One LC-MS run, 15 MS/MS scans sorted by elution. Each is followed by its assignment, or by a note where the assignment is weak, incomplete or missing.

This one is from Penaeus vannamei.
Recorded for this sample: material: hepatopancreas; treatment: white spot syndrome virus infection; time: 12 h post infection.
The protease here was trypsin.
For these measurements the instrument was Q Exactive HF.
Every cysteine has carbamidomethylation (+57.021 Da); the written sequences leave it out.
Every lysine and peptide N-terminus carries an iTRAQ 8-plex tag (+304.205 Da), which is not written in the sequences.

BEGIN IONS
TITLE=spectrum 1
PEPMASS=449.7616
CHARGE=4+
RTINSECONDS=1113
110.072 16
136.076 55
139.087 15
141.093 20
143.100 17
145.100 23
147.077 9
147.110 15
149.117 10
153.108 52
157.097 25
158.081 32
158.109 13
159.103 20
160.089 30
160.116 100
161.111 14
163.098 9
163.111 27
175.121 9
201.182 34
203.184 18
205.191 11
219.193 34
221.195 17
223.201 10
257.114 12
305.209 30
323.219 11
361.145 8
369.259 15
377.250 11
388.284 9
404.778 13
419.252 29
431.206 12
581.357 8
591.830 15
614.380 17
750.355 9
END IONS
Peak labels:
614.380: y2+ +YK
581.357: y4++ +DK
419.252: b1+ +N
750.355: b4+ +TDD
591.830: b5++ +K
136.076: imm. Y
305.209: whole tag
Proposed peptide: NTDDKYK, probability 98%

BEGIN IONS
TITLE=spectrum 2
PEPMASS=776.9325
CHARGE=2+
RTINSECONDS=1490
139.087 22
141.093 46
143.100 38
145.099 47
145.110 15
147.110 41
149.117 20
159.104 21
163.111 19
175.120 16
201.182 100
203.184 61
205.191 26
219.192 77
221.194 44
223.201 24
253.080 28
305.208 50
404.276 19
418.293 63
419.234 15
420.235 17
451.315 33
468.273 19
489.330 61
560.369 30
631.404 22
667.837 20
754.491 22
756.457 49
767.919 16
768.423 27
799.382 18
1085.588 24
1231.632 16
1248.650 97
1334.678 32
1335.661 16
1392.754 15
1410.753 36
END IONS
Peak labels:
451.315: y1+ +K
754.491: y3+ +RF
1085.588: y6+ +SED
468.273: b1+ +Y
799.382: b4+ +SED
767.919: prec-H2O++
768.423: prec-NH3++
Proposed peptide: YSEDRFK, probability 80%; else another sequence or form, probability 20%

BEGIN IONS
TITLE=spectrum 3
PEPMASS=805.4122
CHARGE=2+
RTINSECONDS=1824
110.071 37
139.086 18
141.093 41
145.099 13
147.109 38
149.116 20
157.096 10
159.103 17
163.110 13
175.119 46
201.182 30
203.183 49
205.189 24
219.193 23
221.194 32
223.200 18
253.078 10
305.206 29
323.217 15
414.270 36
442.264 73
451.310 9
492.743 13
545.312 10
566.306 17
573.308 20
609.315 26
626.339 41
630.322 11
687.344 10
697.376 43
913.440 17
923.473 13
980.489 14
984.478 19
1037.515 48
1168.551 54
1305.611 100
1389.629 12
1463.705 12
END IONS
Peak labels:
175.119: y1+ +R
626.339: y5+
697.376: y6+ +A
923.473: y8+ +PE
980.489: y9+ +G
1037.515: y10+ +G
1168.551: y11+ +M
442.264: b1+ +H
573.308: b2+ +M
630.322: b3+ +G
687.344: b4+ +G
913.440: b6+ +PE
984.478: b7+ +A
492.743: b7++
609.315: y5-NH3+
414.270: a1+
545.312: a2+
110.071: imm. H
Proposed peptide: HMGGPEAPPAWR, probability 99%

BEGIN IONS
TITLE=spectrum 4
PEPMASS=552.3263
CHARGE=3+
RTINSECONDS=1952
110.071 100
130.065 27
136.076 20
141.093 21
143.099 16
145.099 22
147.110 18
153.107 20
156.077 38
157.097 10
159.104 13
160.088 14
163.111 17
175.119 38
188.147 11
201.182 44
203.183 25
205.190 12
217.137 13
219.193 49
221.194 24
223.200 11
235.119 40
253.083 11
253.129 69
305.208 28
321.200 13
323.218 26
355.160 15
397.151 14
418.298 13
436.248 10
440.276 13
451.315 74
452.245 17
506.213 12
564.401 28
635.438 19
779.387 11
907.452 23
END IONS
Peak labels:
451.315: y1+ +K
564.401: y2+ +I
635.438: y3+ +A
452.245: b1+ +M[Oxidation]
779.387: b4+ +TPE
907.452: b5+ +Q
Proposed peptide: M[Oxidation]TPEQLAIK, probability 99%

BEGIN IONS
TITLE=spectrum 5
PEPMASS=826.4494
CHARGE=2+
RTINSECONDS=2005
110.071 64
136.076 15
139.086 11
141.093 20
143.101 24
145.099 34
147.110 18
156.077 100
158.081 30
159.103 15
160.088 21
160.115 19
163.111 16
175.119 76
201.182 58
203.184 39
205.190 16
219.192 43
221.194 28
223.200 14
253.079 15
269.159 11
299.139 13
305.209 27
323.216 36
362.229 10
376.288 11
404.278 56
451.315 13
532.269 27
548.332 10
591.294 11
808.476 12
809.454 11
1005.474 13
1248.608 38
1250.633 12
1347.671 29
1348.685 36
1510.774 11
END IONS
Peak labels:
175.119: y1+ +R
532.269: y4+ +EID
1005.474: y9+
1248.608: y12+ +SGV
404.278: b1+ +V
548.332: b3+ +SG
376.288: a1+
305.209: whole tag
Proposed peptide: VSGVGVTTDEIDR, probability 90%

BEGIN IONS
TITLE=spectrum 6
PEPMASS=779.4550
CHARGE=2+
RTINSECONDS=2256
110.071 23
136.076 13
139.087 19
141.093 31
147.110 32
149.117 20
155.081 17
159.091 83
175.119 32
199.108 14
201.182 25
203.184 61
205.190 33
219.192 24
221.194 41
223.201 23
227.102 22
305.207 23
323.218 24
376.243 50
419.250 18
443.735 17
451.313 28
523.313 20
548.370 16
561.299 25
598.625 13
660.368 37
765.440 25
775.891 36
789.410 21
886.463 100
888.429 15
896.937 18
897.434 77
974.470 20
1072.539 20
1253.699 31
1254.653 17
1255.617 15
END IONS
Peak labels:
451.313: y1+ +K
376.243: b1+ +A
523.313: b2+ +F
765.440: b4+ +LE
Proposed peptide: AFLEVNEK, probability 90%

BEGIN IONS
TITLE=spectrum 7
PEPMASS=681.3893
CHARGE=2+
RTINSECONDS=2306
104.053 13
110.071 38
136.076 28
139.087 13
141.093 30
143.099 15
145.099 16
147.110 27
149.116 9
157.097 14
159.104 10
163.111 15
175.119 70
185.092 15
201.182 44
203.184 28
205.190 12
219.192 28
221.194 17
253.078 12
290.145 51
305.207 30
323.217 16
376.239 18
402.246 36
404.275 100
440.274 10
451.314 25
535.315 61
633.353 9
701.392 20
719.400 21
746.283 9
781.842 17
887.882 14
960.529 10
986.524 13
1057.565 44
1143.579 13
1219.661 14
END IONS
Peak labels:
175.119: y1+ +R
402.246: y3+ +QV
986.524: y8+
633.353: b3+ +AQE
960.529: b6+ +VLD
Proposed peptide: AQEVLDQVR, probability 90%

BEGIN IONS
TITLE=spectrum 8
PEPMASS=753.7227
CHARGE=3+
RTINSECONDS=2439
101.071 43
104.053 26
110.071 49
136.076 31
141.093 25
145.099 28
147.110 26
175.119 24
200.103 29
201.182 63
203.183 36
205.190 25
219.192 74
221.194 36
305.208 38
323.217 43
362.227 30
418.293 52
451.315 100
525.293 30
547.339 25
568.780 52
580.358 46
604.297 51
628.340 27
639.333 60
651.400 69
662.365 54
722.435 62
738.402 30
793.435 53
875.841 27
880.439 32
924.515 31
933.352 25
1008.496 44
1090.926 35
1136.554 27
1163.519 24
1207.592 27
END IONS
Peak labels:
451.315: y1+ +K
580.358: y2+ +E
651.400: y3+ +A
722.435: y4+ +A
924.515: y6+ +MA
418.293: b1+ +I
547.339: b2+ +E
662.365: b3+ +D
880.439: b5+ +MS
1008.496: b6+ +Q
1136.554: b7+ +Q
1207.592: b8+ +A
101.071: imm. Q
104.053: imm. M
Proposed peptide: IEDMSQQAQMAAAEK, probability 99%

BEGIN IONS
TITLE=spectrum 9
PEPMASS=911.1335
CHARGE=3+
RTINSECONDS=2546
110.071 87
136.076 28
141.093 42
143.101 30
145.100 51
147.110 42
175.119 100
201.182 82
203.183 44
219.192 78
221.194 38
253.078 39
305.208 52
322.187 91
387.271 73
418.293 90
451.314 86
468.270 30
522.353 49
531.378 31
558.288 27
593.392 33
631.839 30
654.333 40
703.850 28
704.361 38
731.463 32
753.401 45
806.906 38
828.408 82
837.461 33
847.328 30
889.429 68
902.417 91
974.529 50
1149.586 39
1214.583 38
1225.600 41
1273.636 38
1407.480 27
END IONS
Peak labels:
451.314: y1+ +K
522.353: y2+ +A
593.392: y3+ +A
837.461: y5+ +DE
418.293: b1+ +I
531.378: b2+ +L
731.463: b4+ +AE
1149.586: b8+
Proposed peptide: ILAESGCNIESTSDLDEAAK, probability 90%

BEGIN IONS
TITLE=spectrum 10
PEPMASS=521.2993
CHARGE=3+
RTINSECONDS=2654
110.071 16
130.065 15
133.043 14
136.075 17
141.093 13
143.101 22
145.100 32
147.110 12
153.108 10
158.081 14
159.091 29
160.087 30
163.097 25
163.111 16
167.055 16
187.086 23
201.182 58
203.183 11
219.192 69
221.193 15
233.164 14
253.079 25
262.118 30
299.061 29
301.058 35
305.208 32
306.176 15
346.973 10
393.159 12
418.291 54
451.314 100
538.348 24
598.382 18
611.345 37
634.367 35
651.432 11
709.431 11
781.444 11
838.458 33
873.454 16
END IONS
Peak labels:
451.314: y1+ +K
611.345: y2+ +C
306.176: y2++
418.291: b1+ +L
634.367: b3+ +TD
781.444: b4+ +F
838.458: b5+ +G
133.043: imm. C(cam)
305.208: whole tag
Proposed peptide: LTDFGLCK, probability 99%

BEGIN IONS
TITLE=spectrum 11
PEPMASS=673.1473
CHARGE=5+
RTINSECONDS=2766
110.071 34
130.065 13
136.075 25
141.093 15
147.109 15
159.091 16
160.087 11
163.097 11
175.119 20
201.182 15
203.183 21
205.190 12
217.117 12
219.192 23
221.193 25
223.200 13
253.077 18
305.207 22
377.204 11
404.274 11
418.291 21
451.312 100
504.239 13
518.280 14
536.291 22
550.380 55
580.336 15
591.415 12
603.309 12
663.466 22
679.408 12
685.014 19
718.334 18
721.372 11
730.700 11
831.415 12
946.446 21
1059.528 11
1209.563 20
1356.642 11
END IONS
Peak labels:
175.119: y1+ +R
504.239: y4+ +EAE
603.309: y5+ +V
718.334: y6+ +D
831.415: y7+ +L
946.446: y8+ +D
1059.528: y9+ +L
536.291: b3+ +SGS
685.014: b14+++
730.700: b15+++ +H
518.280: b3-H2O+
110.071: imm. H
136.075: imm. Y
Proposed peptide: SGSPYGGDKEHTLDHLLDLDVEAER, probability 90%

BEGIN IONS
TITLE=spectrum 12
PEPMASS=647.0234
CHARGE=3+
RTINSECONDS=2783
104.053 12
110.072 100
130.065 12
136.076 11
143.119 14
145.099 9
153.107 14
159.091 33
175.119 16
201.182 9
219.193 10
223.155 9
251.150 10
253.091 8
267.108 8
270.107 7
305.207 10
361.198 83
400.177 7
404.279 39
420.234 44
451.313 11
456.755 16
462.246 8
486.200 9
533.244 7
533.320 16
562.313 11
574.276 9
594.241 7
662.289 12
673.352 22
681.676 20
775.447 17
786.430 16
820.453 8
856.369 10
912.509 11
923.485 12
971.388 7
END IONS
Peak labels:
175.119: y1+ +R
574.276: y5+
673.352: y6+ +V
786.430: y7+ +L
923.485: y8+ +H
462.246: y8++
404.279: b1+ +V
820.453: b5+
270.107: int PGD
104.053: imm. M
110.072: imm. H
Proposed peptide: VPGDFPVHLVMNPGR, probability 99%

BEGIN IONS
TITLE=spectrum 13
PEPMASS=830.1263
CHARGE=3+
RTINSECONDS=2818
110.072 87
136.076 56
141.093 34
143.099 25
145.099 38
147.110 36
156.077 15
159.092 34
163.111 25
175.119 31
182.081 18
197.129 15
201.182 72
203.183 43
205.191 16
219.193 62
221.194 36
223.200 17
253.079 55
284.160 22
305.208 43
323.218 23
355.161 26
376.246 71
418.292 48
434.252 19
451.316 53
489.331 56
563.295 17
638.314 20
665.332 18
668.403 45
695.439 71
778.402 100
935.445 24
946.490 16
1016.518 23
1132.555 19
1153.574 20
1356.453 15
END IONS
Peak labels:
451.316: y1+ +K
695.439: y3+ +PF
668.403: y9++
376.246: b1+ +A
489.331: b2+ +L
1016.518: b7+
1153.574: b8+ +H
665.332: b10-H2O++
110.072: imm. H
Proposed peptide: ALPDEEGHPPVFTVPFK, probability 90%

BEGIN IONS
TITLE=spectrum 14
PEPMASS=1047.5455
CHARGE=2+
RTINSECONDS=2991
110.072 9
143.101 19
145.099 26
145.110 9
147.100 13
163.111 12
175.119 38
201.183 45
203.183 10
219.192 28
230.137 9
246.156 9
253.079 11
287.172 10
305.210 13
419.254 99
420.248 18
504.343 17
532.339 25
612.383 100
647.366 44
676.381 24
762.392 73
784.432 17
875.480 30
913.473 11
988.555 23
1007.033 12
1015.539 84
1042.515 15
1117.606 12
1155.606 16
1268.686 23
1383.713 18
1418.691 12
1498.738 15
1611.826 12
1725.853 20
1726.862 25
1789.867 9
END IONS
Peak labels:
175.119: y1+ +R
246.156: y2+ +A
676.381: y6+
419.254: b1+ +N
532.339: b2+ +I
647.366: b3+ +D
762.392: b4+ +D
875.480: b5+ +I
988.555: b6+ +I
1117.606: b7+ +E
1418.691: b10+ +EGD
612.383: y6-CH4SO+
784.432: y8-CH4SO+
913.473: y9-CH4SO+
1042.515: y10-CH4SO+
1155.606: y11-CH4SO+
1268.686: y12-CH4SO+
1383.713: y13-CH4SO+
1498.738: y14-CH4SO+
1611.826: y15-CH4SO+
504.343: a2+
1015.539: prec-CH4SO++
305.210: whole tag
Proposed peptide: NIDDIIEEGDGIM[Oxidation]IAR, probability 90%

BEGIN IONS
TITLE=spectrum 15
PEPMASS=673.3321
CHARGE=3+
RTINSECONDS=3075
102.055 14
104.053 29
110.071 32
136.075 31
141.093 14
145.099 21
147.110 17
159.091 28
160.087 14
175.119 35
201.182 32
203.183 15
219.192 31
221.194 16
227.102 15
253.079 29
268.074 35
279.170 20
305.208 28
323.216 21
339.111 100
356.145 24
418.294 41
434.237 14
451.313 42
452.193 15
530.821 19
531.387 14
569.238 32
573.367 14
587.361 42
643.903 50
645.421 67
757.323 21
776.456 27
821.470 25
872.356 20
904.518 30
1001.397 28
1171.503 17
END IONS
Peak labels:
175.119: y1+ +R
434.237: y4+ +TSA
757.323: y6+ +CY
872.356: y7+ +D
1001.397: y8+ +E
1171.503: y10+ +GI
418.294: b1+ +L
531.387: b2+ +L
645.421: b3+ +N
776.456: b4+ +M
904.518: b6+ +AG
102.055: imm. E
104.053: imm. M
136.075: imm. Y
Proposed peptide: LLNMAGIEDCYTSAR, probability 99%